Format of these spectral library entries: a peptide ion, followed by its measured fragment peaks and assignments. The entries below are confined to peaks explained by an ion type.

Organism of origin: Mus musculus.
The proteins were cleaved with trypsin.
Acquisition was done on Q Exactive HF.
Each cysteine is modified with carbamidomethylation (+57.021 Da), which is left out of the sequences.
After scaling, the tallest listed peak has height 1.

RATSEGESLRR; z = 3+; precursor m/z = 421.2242
{102.055, 0.415} = immonium E
{112.087, 0.103} = immonium R-NH3
{159.077, 0.068} = EG-CO internal
{175.119, 0.574} = y1
{187.072, 0.072} = EG internal
{266.171, 0.676} = y4²⁺
{314.193, 0.068} = y2-NH3
{359.203, 0.623} = y6²⁺
{415.221, 0.477} = precursor-H2O³⁺
{415.549, 1.000} = precursor-NH3³⁺
{427.279, 0.107} = y3-NH3
{514.309, 0.257} = y4-NH3
{517.272, 0.083} = a5
{517.764, 0.134} = y9²⁺
{544.279, 0.294} = b10²⁺
{545.267, 0.385} = b5
{553.283, 0.768} = y10²⁺
{602.291, 0.263} = b6
{700.373, 0.095} = y6-NH3
{731.326, 0.098} = b7
How sure: 0.99